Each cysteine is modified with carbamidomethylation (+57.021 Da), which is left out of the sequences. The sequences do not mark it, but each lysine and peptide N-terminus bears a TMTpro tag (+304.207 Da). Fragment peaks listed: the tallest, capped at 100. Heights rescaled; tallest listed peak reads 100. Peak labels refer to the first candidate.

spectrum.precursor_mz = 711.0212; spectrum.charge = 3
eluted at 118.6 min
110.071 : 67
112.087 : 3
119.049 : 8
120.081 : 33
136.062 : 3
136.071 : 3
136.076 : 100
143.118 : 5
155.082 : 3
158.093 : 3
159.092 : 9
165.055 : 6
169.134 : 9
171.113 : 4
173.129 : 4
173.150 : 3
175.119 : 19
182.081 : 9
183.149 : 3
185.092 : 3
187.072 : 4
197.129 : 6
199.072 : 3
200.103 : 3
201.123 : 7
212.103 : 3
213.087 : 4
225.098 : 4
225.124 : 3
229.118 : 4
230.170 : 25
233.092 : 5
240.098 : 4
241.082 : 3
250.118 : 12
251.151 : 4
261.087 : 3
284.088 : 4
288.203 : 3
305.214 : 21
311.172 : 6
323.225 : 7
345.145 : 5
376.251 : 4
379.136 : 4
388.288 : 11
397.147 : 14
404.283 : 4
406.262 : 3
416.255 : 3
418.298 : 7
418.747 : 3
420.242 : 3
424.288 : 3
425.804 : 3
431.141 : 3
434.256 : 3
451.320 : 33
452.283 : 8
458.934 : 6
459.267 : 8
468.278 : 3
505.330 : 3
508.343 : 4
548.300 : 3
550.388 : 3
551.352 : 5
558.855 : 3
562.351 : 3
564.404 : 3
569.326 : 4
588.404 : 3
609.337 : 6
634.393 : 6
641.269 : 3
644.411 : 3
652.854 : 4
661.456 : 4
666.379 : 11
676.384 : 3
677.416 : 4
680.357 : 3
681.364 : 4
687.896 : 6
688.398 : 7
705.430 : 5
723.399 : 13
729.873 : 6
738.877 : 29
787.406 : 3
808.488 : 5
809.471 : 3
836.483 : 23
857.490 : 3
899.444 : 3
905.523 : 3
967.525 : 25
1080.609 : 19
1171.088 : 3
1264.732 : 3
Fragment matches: 110.071 (Imm-H); 120.081 (Imm-F); 136.076 (Imm-Y); 143.118 (int. GL-CO); 169.134 (int. PV-CO); 171.113 (int. GL); 182.081 (y1); 185.092 (int. DP-CO); 197.129 (int. PV); 213.087 (int. DP); 225.098 (int. HS); 251.151 (int. IH); 305.214 (whole tag); 311.172 (int. PVN); 345.145 (y2); 397.147 (int. HSGD); 424.288 (a1); 452.283 (b1); 551.352 (b2); 609.337 (b8++); 652.854 (b9++); 666.379 (b3); 681.364 (b10++); 723.399 (b4); 729.873 (b11-H2O++); 738.877 (b11++); 787.406 (b12++); 808.488 (a5); 836.483 (b5); 967.525 (b6); 1080.609 (b7)
Top hit: FVDGLMIHSGDPVNYY, probability 99%
Chemical formula: C92[13C]7H144N20[15N]2O28S
Calculated mass: 2130.0417 Da
Precursor error: +0.0 ppm
Intensity explained: 57%
Bonds covered: 14 of 15
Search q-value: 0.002
From protein: Small ribosomal subunit protein uS3 (RPS3, P23396)
Residues: 152-167
Organism: Homo sapiens
Measured neutral mass: 2130.042 Da
Specificity: one end was not made by the enzyme

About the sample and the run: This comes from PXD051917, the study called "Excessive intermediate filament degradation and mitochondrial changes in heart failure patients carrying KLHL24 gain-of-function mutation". The analysed material came from Homo sapiens. The proteins were cleaved with trypsin. Precursors were fragmented using HCD; instrument: Orbitrap Exploris 480.